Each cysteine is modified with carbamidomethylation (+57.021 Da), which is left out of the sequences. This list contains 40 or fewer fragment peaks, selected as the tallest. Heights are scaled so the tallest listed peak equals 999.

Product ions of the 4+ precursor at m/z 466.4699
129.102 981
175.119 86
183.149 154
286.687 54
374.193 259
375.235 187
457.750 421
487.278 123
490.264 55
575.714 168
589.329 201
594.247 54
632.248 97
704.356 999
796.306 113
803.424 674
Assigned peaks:
175.12  y1 +R
594.25  y5
796.31  y7 +SD
575.71  y10++ +CGH
632.25  y11++ +I
374.19  b3 +VHH
487.28  b4 +I
Possible identities:
  VHHIIICGHSDCGAMR: very likely
Mods: only the fixed ones
Precursor mass error: +0.4 ppm
Share of listed intensity explained: 19%
Cleavages seen: 7 of 15
Order not shown by the fragments: V1-H3, C7-H9, S10-D11, C12-M15
Looks chimeric with: KVDVDSLR (2+, m/z 466.26): y3 375.24, y4 490.26, y5 589.33, y6 704.36, y7 803.42

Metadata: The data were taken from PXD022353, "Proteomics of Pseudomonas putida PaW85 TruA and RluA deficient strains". Species of origin: Pseudomonas putida KT2440. Recorded for this sample: strain: PaW85 (KT2440 isogenic); material: whole cells; genotype: truA deletion; medium: M9 glucose + casamino acids; time: mid-log phase. Protease used: trypsin. Instrument used: LTQ Orbitrap XL.